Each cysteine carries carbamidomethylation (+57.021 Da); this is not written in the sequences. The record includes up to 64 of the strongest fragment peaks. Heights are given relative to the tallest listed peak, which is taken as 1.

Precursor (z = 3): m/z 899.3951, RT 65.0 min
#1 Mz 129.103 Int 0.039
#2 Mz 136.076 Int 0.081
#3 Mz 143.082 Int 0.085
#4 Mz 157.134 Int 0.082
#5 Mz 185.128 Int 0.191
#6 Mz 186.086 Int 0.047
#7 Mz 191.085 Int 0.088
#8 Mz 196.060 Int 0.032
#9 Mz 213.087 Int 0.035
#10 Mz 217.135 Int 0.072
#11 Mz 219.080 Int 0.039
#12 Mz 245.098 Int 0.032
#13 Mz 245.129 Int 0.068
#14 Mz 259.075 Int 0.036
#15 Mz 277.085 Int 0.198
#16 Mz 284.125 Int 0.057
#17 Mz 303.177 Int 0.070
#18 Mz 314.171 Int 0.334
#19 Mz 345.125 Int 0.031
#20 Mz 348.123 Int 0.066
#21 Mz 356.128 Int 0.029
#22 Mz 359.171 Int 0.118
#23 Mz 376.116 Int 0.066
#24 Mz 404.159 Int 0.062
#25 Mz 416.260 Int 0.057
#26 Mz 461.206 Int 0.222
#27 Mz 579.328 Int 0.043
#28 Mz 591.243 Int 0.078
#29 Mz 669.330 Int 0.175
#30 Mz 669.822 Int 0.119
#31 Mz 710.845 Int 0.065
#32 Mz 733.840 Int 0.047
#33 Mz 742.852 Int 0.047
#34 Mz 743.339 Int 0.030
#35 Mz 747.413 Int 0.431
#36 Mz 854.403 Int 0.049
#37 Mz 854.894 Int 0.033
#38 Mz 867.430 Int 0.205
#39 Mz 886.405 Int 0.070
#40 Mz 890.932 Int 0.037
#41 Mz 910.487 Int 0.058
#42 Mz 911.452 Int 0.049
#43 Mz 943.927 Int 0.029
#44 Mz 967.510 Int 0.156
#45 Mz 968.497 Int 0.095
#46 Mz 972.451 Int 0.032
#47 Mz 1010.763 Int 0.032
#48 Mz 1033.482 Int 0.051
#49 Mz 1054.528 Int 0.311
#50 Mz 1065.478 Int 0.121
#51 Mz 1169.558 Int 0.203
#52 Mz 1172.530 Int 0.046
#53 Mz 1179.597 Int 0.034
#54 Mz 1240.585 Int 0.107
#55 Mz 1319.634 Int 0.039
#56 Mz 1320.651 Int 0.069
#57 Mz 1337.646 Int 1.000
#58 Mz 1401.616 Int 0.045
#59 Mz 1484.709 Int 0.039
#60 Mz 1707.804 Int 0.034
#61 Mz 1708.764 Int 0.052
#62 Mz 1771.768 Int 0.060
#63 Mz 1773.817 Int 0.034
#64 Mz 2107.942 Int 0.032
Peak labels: 129.103 is y(1)-H2O, 136.076 is Imm-Y, 191.085 is a(2), 219.080 is b(2), 404.159 is b(4), 854.403 is y(14)-CH4SO²⁺, 886.405 is y(14)²⁺, 1033.482 is y(17)-CH4SO²⁺, 1065.478 is y(17)²⁺, 1401.616 is y(11), 1771.768 is y(14)
Plausible peptides: {"SMQGYPFNPCLTEAQYKEM(ox)EEK": "90%"}
PTMs: oxidation on M19 | Mass error: +1.1 ppm | Cleavages seen: 5 of 21 | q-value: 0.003 | Measured neutral mass: 2695.163 Da | Residues the ladder does not order: S1-M2, Q3-G4, P6-N8, P9-L11, T12-K22
Apparently also in the isolation window: LAEM(ox)PADSGYPAYLGAR [z=2] - 185.128 is b(2), 303.177 is y(3), 314.171 is b(3), 416.260 is y(4), 461.206 is b(4), 579.328 is y(5), 747.413 is y(7), 1054.528 is y(10), 1169.558 is y(11), 1337.646 is y(13)

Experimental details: Digested with trypsin. Mass spectrometer: Q Exactive HF.